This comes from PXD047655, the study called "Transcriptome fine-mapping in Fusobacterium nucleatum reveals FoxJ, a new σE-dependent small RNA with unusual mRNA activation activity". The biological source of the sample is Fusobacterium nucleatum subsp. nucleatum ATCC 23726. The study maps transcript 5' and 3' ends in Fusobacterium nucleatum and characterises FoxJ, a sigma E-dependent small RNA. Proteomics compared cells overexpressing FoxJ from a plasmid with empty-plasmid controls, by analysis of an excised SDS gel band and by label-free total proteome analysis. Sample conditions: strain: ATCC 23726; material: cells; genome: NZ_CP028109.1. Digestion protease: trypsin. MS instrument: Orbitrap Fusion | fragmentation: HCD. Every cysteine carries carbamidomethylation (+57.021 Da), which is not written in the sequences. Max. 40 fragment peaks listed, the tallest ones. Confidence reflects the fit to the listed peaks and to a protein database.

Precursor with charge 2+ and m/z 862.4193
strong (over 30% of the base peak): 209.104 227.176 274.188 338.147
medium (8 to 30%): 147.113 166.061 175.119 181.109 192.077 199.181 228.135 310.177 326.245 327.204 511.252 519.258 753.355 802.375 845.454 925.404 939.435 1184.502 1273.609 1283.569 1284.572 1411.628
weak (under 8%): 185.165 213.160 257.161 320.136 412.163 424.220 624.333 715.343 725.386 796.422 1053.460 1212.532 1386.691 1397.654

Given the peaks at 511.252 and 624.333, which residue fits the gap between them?
The separation is 113.081, consistent with leucine or isoleucine (L/I) at residue mass 113.084.

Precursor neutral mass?
Result 1722.824 Da; calc: (m/z − 1.00728) × 2.

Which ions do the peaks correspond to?
147.113	y1
181.109	a2
209.104	b2
310.177	y2
320.136	b3-H2O
338.147	b3
424.220	y3
511.252	y4
624.333	y5
725.386	y6
796.422	y7
1273.609	y12
1386.691	y13

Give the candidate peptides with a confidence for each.
AHEIGDFSAATLSNYK - 0.99
Apparently also in the isolation window: QWGGLMQGDEAYAGSR/2 at m/z 863.39, with y1 175.119, y7 753.355, y9 925.404, y10 1053.460, y11 1184.502, y14 1411.628